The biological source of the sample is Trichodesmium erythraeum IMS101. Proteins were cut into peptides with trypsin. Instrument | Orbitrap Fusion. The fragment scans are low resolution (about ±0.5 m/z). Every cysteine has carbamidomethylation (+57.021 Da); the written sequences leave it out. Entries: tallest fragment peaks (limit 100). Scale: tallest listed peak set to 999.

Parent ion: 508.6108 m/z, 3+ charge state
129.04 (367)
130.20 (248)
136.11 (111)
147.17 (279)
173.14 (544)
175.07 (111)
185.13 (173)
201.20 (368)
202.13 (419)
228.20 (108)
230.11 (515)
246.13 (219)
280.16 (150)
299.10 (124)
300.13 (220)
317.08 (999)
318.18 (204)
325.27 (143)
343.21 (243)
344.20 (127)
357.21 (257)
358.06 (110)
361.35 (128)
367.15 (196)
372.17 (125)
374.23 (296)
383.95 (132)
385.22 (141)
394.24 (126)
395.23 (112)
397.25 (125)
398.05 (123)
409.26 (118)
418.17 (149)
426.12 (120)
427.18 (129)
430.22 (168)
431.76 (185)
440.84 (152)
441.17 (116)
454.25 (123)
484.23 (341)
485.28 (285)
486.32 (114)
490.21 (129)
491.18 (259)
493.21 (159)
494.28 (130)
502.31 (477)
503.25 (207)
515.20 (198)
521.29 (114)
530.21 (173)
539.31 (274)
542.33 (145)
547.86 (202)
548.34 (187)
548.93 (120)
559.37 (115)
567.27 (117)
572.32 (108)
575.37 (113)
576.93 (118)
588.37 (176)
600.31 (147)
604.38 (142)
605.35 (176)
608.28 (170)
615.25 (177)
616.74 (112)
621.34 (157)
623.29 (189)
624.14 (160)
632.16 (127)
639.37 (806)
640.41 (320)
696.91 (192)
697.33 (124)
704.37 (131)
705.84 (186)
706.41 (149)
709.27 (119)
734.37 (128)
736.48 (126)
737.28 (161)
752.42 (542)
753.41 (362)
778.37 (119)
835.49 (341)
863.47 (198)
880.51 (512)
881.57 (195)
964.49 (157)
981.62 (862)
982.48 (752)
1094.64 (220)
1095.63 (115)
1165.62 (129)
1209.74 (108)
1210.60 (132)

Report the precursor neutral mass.
1522.811 Da. Working: subtract the proton mass 1.00728 from the m/z, then multiply by 3.

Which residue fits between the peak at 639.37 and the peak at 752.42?
The gap amounts to 113.05; the matching residue is leucine or isoleucine (L/I) at residue mass 113.08.

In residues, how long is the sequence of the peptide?
Residue count: 13.

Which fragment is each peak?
[(981.62, "y8"), (639.37, "y5"), (173.14, "a2"), (752.42, "y6"), (880.51, "y7"), (502.31, "y4"), (201.20, "b2"), (129.04, "y1-H2O"), (484.23, "y4-H2O"), (640.41, "y5 M+1"), (374.23, "y3"), (147.17, "y1"), (357.21, "y3-NH3"), (1094.64, "y9"), (246.13, "y2"), (503.25, "y4 M+1"), (547.86, "y9 2+"), (881.57, "y7 M+1"), (705.84, "y12 2+"), (605.35, "y10 2+"), (430.22, "b4"), (621.34, "y5-H2O"), (440.84, "y7 2+"), (1095.63, "y9 M+1"), (228.20, "y2-H2O"), (1209.74, "y10")]

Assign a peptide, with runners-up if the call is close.
ISNDITQLHQQVK - 0.99

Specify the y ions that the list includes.
y1, y2, y3, y4, y5, y6, y7, y8, y9, y10 and y12.

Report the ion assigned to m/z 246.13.
Peak at m/z 246.13, assigned y2: the last 2 residues (VK), charge 1+.

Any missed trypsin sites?
Zero.